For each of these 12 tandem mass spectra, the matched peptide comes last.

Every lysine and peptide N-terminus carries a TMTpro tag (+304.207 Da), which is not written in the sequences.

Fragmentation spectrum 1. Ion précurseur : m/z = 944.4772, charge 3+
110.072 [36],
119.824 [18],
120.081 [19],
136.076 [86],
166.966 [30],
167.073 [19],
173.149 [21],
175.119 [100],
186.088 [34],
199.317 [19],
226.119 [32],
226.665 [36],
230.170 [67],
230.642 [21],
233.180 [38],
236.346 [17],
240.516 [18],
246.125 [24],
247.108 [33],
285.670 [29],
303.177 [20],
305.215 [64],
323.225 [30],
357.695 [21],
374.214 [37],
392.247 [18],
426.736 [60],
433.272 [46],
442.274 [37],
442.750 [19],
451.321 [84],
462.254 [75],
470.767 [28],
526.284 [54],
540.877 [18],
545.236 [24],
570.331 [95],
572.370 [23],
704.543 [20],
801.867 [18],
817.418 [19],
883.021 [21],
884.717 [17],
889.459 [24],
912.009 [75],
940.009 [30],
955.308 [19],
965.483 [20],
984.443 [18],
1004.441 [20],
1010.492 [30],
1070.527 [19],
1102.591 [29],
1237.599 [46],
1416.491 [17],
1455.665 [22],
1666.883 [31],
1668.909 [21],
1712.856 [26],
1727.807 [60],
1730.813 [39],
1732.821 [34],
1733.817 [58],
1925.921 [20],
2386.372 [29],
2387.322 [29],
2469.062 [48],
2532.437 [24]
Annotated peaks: 175.12 y1, 965.48 y8, 1237.60 y11, 442.27 b1, 570.33 b2, 285.67 b2^2, 426.74 b5^2, 462.25 b6^2, 526.28 b7^2, 817.42 b13-H2O^2, 110.07 immonium H, 120.08 immonium F, 305.22 intact tag
Rank 1: HQPANAQIGLMEGNTFCTTLQPR - good, 90%
Intensity explained: 28%; Bond coverage: 8 of 22; Measured neutral mass: 2830.410 Da

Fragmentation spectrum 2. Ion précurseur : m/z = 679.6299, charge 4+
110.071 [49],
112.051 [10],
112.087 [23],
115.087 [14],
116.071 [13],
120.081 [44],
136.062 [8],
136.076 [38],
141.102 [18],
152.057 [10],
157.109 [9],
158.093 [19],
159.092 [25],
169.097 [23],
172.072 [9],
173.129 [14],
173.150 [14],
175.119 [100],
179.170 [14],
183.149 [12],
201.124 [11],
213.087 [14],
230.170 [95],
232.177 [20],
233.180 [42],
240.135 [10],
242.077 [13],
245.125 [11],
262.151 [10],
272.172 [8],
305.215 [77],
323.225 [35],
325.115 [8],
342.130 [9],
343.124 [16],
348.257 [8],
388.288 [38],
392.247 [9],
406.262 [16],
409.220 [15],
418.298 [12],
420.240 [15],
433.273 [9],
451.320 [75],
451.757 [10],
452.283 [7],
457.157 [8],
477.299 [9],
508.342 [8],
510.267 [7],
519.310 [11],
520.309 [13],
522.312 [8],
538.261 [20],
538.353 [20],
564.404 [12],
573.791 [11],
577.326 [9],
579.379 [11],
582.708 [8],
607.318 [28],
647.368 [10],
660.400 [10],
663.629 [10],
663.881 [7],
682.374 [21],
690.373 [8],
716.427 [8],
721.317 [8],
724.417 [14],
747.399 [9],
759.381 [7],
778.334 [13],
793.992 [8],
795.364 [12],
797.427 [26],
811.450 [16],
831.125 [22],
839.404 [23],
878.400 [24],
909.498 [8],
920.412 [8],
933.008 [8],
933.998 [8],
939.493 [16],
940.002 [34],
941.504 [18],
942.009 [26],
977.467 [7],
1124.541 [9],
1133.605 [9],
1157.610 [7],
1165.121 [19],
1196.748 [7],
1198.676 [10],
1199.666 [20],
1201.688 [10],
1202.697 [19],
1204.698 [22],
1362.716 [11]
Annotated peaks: 175.12 y1, 262.15 y2, 409.22 y3, 538.26 y4, 795.36 y6, 406.26 b1, 477.30 b2, 157.11 y1-H2O, 158.09 y1-NH3, 245.13 y2-NH3, 778.33 y6-NH3, 878.40 y7-CH4SO, 977.47 y8-CH4SO, 1124.54 y9-CH4SO, 663.63 p-CH4SO^4, 112.09 immonium R-NH3, 120.08 immonium F, 305.22 intact tag, 663.88 p-CH4SO^4 M+1
Rank 1: TAKGEKFVM(ox)QEEFSR - firm, 99%
Intensity explained: 25%; Bond coverage: 7 of 14; Measured neutral mass: 2714.490 Da

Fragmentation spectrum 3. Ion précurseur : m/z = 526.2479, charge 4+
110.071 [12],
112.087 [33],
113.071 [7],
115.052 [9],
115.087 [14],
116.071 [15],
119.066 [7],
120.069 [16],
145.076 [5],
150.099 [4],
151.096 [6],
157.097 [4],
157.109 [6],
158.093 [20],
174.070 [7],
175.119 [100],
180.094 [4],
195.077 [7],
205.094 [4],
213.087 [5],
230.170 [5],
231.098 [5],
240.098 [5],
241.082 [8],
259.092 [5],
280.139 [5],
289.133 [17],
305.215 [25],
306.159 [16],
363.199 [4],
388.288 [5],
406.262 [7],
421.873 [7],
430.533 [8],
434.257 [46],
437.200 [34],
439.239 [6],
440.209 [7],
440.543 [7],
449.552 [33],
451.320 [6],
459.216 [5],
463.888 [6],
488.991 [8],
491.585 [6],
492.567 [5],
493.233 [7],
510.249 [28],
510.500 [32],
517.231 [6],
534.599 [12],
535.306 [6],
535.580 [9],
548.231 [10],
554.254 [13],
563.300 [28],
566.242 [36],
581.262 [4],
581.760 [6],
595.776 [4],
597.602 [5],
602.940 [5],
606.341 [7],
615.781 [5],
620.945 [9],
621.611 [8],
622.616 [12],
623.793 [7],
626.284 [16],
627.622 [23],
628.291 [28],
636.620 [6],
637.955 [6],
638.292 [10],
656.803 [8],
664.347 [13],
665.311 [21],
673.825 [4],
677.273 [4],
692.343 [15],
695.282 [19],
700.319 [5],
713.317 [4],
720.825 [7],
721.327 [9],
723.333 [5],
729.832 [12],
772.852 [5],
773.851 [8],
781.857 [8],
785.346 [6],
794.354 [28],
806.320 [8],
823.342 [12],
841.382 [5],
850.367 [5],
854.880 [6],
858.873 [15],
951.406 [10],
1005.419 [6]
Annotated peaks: 175.12 y1, 306.16 y2, 437.20 y3, 566.24 y4, 695.28 y5, 823.34 y6, 951.41 y7, 554.25 y8^2, 421.87 y9^3, 434.26 b1, 563.30 b2, 692.34 b3, 157.11 y1-H2O, 158.09 y1-NH3, 289.13 y2-NH3, 548.23 y4-H2O, 677.27 y5-H2O, 806.32 y6-NH3, 623.79 y9-NH3^2, 406.26 a1, 535.31 a2, 664.35 a3, 510.25 p-CH4SO^4, 112.09 immonium R-NH3, 305.22 intact tag, 510.50 p-CH4SO^4 M+1
Rank 1: EEEM(ox)RRQQEEMMR - firm, 99%
Intensity explained: 47%; Bond coverage: 12 of 12; Measured neutral mass: 2100.962 Da

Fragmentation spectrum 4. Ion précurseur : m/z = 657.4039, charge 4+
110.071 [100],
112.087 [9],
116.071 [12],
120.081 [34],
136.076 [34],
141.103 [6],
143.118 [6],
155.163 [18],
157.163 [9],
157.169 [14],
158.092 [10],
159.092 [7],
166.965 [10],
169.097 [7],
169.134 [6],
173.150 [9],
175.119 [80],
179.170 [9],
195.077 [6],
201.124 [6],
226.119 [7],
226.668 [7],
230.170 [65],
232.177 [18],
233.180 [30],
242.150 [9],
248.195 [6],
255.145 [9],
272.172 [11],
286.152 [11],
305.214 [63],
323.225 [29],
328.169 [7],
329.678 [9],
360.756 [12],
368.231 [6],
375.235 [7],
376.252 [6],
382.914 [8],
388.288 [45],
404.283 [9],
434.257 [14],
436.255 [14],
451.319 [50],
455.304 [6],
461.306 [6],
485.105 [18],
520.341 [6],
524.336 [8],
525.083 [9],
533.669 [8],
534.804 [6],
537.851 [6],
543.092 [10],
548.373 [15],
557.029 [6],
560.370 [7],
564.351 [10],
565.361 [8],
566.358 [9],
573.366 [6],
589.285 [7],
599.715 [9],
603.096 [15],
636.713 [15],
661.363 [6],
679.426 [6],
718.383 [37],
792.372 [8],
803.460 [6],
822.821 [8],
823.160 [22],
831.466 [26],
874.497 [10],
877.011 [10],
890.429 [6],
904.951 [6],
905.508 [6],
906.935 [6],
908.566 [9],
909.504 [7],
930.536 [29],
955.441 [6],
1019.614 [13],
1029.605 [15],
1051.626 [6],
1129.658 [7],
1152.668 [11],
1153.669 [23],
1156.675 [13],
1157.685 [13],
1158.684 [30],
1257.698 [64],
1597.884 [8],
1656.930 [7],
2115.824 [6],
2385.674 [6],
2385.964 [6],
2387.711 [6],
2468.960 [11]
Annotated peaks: 175.12 y1, 661.36 y6, 718.38 y7, 831.47 y8, 930.54 y9, 1029.61 y10, 1257.70 y12, 434.26 b1, 566.36 b7^3, 158.09 y1-NH3, 286.15 y2-NH3, 328.17 int. PMV, 112.09 immonium R-NH3, 305.21 intact tag
Rank 1: EAKKPMVVLGSSALQR - firm, 99%
Intensity explained: 25%; Bond coverage: 8 of 15; Measured neutral mass: 2625.586 Da

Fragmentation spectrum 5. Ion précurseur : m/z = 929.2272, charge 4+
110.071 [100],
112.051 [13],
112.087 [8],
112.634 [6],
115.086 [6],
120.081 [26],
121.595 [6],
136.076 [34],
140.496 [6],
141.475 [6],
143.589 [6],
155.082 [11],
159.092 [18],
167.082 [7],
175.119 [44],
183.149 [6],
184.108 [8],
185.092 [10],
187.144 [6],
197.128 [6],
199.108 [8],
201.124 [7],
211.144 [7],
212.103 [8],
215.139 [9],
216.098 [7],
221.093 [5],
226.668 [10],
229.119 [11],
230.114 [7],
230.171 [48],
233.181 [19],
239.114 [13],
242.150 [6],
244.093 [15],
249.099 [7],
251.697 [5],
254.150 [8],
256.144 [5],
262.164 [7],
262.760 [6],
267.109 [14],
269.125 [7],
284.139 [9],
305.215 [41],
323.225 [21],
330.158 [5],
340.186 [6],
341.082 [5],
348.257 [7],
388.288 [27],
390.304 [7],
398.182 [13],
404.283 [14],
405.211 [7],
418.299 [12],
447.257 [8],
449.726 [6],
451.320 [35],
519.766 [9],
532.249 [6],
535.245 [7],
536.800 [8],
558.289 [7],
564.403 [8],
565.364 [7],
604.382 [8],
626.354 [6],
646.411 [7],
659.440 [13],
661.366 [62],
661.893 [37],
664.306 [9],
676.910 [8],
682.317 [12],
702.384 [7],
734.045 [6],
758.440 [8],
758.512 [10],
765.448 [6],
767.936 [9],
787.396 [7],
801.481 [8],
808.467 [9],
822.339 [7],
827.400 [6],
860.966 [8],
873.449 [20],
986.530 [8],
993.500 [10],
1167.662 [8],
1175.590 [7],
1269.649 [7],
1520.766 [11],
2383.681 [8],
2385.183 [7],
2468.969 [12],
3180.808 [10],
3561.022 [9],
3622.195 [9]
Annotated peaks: 175.12 y1, 661.37 y5, 873.45 y7, 986.53 y8, 1520.77 y12, 404.28 b1, 604.38 b5^2, 661.89 b6^2, 767.94 b8^2, 860.97 b10^2, 340.19 int. PEI, 398.18 int. PWN, 535.25 int. PWNH, 110.07 immonium H, 112.09 immonium R-NH3, 120.08 immonium F, 159.09 immonium W, 305.22 intact tag
Rank 1: VKLEEDPDGEEGSSIPWNHLPDPEIFR - good, 90%
Intensity explained: 36%; Bond coverage: 10 of 26; Measured neutral mass: 3712.880 Da

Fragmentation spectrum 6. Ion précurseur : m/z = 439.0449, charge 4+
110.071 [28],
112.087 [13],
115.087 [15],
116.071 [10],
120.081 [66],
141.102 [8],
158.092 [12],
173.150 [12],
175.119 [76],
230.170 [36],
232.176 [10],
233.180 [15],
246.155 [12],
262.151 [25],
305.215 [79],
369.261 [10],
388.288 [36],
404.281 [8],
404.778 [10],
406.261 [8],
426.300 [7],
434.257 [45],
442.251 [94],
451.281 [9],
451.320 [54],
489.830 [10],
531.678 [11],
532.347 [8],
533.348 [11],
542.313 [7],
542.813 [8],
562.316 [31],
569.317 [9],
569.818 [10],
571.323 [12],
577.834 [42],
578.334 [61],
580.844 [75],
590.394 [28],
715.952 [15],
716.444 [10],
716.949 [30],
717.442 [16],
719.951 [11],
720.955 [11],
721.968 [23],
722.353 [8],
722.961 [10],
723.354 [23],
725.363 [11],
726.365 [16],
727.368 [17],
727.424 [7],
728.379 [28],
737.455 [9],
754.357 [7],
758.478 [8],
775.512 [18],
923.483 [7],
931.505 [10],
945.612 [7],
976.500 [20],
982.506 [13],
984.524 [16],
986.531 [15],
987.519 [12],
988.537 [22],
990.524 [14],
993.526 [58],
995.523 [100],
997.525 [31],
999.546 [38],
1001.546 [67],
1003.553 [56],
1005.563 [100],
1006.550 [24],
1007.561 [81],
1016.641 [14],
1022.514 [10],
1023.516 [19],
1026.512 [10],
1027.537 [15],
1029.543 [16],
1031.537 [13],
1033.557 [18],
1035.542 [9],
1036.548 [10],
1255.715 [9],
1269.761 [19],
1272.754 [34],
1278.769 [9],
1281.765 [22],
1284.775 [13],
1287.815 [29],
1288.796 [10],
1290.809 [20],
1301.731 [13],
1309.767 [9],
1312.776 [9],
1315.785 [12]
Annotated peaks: 175.12 y1, 775.51 y4, 945.61 y6, 1016.64 y7, 369.26 b1^2, 404.78 b2^2, 489.83 b4^2, 158.09 y1-NH3, 590.39 y2-NH3, 758.48 y4-NH3, 112.09 immonium R-NH3, 305.22 intact tag
Rank 1: KAAVPAKR - good, 90%
Intensity explained: 12%; Bond coverage: 4 of 7; Measured neutral mass: 1752.150 Da

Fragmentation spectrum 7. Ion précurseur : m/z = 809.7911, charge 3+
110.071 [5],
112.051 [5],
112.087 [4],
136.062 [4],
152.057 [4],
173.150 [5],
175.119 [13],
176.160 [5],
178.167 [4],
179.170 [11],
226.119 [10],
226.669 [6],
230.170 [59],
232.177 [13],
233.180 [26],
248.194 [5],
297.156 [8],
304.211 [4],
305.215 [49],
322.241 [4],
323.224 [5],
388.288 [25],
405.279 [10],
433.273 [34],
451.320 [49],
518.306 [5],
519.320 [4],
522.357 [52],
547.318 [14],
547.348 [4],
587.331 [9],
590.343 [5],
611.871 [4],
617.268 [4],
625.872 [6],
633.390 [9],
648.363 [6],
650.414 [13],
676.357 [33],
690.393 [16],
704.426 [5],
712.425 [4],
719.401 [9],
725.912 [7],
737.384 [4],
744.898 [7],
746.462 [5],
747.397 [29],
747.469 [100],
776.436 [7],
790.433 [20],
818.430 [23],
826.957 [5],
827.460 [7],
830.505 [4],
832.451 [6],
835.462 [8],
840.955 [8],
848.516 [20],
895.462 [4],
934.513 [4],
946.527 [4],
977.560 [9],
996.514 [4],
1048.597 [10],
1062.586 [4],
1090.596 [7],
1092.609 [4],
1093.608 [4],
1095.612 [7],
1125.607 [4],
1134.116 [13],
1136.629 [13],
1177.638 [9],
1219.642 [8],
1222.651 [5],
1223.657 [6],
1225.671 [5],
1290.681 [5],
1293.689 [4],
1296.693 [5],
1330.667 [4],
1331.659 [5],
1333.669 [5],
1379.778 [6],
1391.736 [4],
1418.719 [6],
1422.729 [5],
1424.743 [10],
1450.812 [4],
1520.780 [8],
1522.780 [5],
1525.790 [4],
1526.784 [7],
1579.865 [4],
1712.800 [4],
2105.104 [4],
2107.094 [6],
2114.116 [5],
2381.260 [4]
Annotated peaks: 451.32 y1, 522.36 y2, 650.41 y3, 747.47 y4, 848.52 y5, 977.56 y6, 1048.60 y7, 1177.64 y8, 433.27 b1, 547.32 b2, 676.36 b3, 747.40 b4, 818.43 b5, 625.87 b6^2, 1379.78 b7, 690.39 b7^2, 1450.81 b8, 725.91 b8^2, 1579.87 b9, 790.43 b9^2, 840.96 b10^2, 633.39 y3-NH3, 830.51 y5-H2O, 832.45 b10-NH3^2, 405.28 a1, 519.32 a2, 648.36 a3, 719.40 a4, 226.12 int. PQ, 297.16 int. PQA, 704.43 int. EAAK, 305.22 intact tag
Rank 1: QNEAAKEAETPQAK - firm, 99%
Intensity explained: 55%; Bond coverage: 13 of 13; Measured neutral mass: 2426.351 Da

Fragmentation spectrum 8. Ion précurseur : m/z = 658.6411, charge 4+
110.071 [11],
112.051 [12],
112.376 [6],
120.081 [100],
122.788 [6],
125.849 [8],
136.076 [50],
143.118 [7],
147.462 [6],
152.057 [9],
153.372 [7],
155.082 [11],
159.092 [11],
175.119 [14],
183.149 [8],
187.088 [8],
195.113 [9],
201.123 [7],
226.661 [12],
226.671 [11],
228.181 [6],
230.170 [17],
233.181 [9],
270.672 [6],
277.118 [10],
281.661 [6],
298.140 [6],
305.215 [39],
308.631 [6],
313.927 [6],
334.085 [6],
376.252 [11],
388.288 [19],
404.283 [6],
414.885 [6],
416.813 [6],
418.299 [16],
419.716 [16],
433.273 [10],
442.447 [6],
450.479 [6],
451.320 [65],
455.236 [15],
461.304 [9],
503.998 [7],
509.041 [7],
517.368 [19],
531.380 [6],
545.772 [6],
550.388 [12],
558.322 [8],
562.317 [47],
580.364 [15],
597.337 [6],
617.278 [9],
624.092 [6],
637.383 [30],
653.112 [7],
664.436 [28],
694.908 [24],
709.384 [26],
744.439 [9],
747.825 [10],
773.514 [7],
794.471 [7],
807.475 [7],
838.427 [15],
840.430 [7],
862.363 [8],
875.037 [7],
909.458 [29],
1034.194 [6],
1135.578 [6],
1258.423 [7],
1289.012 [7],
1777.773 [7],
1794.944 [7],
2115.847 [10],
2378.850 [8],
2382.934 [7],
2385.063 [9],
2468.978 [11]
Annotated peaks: 451.32 y1, 580.36 y2, 637.38 y3, 562.32 b3, 709.38 b4, 838.43 b5, 909.46 b6, 120.08 immonium F, 305.22 intact tag
Rank 1: DAAFEALGTALKVVGEK - good, 90%
Intensity explained: 34%; Bond coverage: 7 of 16; Measured neutral mass: 2630.535 Da

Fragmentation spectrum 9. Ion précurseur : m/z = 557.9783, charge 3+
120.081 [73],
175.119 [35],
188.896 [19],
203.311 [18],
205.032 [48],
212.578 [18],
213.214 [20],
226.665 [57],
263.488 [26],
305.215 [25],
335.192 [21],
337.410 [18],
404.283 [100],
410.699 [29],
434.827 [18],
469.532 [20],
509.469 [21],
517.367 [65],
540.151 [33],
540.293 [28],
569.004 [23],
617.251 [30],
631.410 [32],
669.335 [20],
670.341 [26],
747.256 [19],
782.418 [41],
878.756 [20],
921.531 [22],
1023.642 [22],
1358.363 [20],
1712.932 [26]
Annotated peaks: 175.12 y1, 540.29 y4, 669.34 y5, 782.42 y6, 404.28 b1, 517.37 b2, 631.41 b3, 120.08 immonium F, 305.22 intact tag
Rank 1: VINQMLEFAFR - firm, 99%
Intensity explained: 42%; Bond coverage: 7 of 10; Measured neutral mass: 1670.913 Da

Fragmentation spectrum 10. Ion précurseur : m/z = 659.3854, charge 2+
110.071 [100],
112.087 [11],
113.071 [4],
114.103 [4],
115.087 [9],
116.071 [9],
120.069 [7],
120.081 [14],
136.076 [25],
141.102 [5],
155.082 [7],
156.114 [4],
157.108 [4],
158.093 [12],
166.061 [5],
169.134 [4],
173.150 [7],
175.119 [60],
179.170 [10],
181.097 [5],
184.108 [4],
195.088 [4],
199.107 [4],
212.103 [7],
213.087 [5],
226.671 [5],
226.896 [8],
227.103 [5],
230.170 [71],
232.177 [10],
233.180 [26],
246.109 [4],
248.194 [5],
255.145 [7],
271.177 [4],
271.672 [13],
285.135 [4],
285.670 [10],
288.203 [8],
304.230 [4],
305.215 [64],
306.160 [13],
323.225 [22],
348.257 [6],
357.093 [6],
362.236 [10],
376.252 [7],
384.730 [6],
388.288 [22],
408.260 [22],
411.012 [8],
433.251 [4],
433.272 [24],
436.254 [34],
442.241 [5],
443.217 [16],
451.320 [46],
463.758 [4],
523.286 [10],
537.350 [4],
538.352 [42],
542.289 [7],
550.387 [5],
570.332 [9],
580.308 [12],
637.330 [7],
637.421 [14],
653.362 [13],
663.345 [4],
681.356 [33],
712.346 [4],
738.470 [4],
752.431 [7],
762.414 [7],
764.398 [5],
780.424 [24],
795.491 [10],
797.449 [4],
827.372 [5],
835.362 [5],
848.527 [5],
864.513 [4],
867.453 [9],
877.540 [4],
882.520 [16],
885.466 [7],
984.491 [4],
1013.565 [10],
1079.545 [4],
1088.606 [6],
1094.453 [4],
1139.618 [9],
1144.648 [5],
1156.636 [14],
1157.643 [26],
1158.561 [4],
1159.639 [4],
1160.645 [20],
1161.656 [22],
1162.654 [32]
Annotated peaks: 451.32 y1, 538.35 y2, 637.42 y3, 738.47 y4, 795.49 y5, 882.52 y6, 436.25 b1, 523.29 b2, 580.31 b3, 681.36 b4, 780.42 b5, 867.45 b6, 864.51 y6-H2O, 433.25 y6-NH3^2, 663.35 b4-H2O, 762.41 b5-H2O, 408.26 a1, 653.36 a4, 752.43 a5, 246.11 int. SGT, 305.22 intact tag
Rank 1: MSGTVSK - firm, 99%
Intensity explained: 30%; Bond coverage: 6 of 6; Measured neutral mass: 1316.756 Da

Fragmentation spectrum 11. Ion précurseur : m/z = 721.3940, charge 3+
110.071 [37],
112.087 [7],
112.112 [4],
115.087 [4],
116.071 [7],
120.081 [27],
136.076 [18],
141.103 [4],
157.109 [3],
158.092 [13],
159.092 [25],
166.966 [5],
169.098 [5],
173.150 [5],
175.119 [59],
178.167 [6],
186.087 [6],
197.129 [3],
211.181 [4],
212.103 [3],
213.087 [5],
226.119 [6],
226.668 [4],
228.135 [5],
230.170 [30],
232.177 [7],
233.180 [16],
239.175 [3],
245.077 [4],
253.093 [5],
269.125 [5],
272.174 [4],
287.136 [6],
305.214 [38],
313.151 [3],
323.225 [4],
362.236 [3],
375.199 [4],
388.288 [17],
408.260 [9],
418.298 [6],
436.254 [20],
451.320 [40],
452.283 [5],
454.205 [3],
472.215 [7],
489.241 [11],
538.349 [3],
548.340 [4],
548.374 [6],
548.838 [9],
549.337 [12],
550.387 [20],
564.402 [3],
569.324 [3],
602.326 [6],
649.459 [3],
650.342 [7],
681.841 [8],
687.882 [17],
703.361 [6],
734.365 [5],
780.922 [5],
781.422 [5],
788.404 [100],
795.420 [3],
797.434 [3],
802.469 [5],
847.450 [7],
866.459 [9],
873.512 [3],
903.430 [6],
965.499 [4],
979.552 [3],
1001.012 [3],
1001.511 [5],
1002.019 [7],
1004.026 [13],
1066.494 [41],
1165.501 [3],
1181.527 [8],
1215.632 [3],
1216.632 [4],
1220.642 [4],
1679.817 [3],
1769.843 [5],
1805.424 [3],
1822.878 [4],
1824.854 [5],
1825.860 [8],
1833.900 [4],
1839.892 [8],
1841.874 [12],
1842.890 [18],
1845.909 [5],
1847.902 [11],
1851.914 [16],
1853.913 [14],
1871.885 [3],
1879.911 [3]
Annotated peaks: 175.12 y1, 375.20 y3, 489.24 y4, 602.33 y5, 788.40 y6, 903.43 y7, 1066.49 y8, 1181.53 y9, 436.25 b1, 549.34 b2, 548.84 b4^2, 687.88 b6^2, 780.92 b7^2, 157.11 y1-H2O, 158.09 y1-NH3, 287.14 y2-NH3, 472.22 y4-NH3, 408.26 a1, 112.09 immonium R-NH3, 136.08 immonium Y, 159.09 immonium W, 305.21 intact tag, 781.42 b7^2 M+1
Rank 1: MLKDYDWINAER - firm, 99%
Intensity explained: 43%; Bond coverage: 10 of 11; Measured neutral mass: 2161.160 Da

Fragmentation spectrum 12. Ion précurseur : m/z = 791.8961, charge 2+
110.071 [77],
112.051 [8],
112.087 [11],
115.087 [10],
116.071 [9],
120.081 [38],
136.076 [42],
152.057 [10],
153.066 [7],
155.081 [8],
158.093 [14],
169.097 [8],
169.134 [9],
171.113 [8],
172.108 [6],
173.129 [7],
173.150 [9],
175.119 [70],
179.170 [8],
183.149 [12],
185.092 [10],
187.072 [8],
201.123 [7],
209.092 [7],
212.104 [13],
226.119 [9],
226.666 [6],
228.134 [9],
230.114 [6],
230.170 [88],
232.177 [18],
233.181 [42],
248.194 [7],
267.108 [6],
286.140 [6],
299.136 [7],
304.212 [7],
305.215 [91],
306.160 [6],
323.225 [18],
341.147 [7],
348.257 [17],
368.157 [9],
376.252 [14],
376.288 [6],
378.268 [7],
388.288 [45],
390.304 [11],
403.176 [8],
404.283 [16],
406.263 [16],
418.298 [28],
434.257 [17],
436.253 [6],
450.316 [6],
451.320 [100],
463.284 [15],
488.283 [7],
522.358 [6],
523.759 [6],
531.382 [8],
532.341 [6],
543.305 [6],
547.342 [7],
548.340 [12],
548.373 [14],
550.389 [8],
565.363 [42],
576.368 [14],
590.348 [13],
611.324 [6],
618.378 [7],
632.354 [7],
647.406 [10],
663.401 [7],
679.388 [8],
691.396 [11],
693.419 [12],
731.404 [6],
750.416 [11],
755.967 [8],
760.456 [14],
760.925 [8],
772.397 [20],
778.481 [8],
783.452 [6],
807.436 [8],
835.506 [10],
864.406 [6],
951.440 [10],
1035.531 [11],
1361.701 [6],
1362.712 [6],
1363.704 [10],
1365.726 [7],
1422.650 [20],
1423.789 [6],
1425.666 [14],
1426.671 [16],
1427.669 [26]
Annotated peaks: 175.12 y1, 306.16 y2, 632.35 y5, 864.41 y7, 434.26 b1, 590.35 b3, 951.44 b6, 158.09 y1-NH3, 403.18 y3-NH3, 406.26 a1, 463.28 a2, 112.09 immonium R-NH3, 305.22 intact tag
Rank 1: EGVECEVINMR - good, 90%
Intensity explained: 19%; Bond coverage: 6 of 10; Measured neutral mass: 1581.778 Da

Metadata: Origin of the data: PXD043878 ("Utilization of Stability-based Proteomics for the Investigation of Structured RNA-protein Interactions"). The analysed material came from Homo sapiens. Recorded for this sample: strain: LNCaP; material: nuclear lysate. The enzyme used for digestion was trypsin. These are HCD spectra acquired on Orbitrap Exploris 480.